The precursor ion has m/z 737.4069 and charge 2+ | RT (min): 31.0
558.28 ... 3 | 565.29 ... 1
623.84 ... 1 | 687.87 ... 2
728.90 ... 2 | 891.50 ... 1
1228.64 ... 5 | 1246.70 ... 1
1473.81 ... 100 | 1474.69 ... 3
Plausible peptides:
1. VQNQIDRFNLVK | very likely, 90%
Monoisotopic mass: 1472.8100 Da; Precursor mass error: -7.3 ppm; Share of listed intensity explained: 96%; Bond coverage: 5 of 11; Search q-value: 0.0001
Annotated peaks: 558.28 b9^2 | 623.84 y10^2 | 687.87 y11^2 | 728.90 precursor-17^2 | 891.50 y7 | 1228.64 b10 | 1246.70 y10 | 1473.81 precursor

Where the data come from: Proteolytic enzyme: trypsin.